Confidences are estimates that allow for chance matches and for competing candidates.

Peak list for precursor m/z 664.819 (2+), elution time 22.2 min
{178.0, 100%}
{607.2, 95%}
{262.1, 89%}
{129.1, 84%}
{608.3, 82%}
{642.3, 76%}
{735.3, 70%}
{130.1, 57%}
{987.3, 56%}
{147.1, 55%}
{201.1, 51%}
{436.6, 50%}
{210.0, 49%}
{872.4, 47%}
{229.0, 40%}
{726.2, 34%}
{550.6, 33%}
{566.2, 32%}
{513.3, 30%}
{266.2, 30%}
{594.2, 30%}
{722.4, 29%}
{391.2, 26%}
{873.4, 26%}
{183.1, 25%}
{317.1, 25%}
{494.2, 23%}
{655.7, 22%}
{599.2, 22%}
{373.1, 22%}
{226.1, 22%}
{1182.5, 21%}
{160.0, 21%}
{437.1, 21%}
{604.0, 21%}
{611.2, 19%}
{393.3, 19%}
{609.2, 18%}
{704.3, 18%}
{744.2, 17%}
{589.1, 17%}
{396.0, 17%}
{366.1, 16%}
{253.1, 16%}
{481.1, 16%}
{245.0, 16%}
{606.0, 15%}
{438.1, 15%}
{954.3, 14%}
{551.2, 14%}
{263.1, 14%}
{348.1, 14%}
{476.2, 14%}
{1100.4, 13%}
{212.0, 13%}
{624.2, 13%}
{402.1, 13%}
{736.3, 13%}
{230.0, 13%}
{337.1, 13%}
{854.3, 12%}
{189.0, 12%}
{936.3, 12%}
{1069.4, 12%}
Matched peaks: y1 at 147.1 | y2 at 262.1 | y3 at 391.2 | y5 at 607.2 | y6 at 735.3 | y7 at 872.4 | y7(2+) at 436.6 | y8 at 987.3 | y8(2+) at 494.2 | y9 at 1100.4 | y9(2+) at 550.6 | b2 at 229.0 | b5 at 594.2 | b6 at 722.4 | b10 at 1182.5 | y1-H2O at 129.1 | y3-H2O at 373.1 | y7-H2O at 854.3 | b6-H2O at 704.3 | a2 at 201.1 | p-H2O(2+) at 655.7 | y6 isotope at 736.3 | y7 isotope at 873.4
Proposed sequence: LDLDHKSEEDK, 99%
PTMs: none
Order not shown by the fragments: L1-D2, S7-E8

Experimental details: Proteins were cut into peptides with trypsin. Ion dissociation was performed by HCD. MS2 resolution: low (0.5 m/z tolerance).